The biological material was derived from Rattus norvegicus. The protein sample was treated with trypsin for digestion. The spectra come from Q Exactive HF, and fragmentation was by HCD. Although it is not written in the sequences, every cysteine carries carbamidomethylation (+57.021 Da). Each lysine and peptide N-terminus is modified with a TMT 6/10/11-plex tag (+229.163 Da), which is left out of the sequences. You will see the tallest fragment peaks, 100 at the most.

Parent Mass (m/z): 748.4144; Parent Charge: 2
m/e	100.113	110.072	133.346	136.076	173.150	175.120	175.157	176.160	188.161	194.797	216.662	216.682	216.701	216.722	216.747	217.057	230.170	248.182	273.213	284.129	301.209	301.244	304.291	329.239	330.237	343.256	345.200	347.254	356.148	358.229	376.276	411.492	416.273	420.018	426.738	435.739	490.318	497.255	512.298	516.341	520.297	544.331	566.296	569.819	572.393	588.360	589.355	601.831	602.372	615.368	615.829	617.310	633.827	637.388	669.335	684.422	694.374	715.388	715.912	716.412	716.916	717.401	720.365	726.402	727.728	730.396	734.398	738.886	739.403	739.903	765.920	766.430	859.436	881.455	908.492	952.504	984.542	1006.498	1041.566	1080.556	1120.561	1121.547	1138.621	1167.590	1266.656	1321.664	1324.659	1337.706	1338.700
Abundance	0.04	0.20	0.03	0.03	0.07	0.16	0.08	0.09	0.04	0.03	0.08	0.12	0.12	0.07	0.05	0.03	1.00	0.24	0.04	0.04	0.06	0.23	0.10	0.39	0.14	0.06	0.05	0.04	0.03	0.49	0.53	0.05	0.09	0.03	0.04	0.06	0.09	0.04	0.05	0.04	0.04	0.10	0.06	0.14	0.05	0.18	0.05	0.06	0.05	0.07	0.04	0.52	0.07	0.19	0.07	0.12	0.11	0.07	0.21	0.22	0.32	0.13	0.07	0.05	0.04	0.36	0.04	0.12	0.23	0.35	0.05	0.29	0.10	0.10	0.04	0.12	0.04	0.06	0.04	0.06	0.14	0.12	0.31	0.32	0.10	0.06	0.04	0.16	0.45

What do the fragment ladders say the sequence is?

The precursor is at m/z 748.4144, its charge is 2+, and its neutral mass is 1494.814 Da.

y series, read from the C-terminus, starting from water plus a proton (19.018):
y1 376.276: +357.258 = K(+229.16)
y2 490.318: +114.042 = N
y3 637.388: +147.070 = F
y4 766.430: +129.042 = E
y5 881.455: +115.025 = D
y6 952.504: +71.049 = A
y7 1080.556: +128.052 = Q
y8 1167.590: +87.034 = S
Gap between the last y ion and the whole peptide (MH+): 328.23 = V with the terminal +229.16

Starting from a proton (1.007), the b series reads from the N-terminus:
b1 329.239: +328.232 = V with the terminal +229.16
b2 416.273: +87.034 = S
b3 544.331: +128.058 = Q
b4 615.368: +71.037 = A
b5 730.396: +115.028 = D
b6 859.436: +129.040 = E
b7 1006.498: +147.062 = F
b8 1120.561: +114.063 = N
From the end of the b ladder to the whole peptide (MH+, less water): 357.25 = K(+229.16)

Record: peptide VSQADEFNK, matched; mass 1494.808 Da, calculated.

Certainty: confident
Fragment matches:
- tag ion, 230.170
- a1, 301.244
- b1, 329.239
- y1, 376.276
- b2, 416.273
- y2, 490.318
- a3, 516.341
- b3, 544.331
- b4, 615.368
- y3, 637.388
- b5, 730.396
- p-H2O++, 739.403
- p-NH3++, 739.903
- y4, 766.430
- b6, 859.436
- y5, 881.455
- y6, 952.504
- b7, 1006.498
- y7, 1080.556
- b8, 1120.561
- y8, 1167.590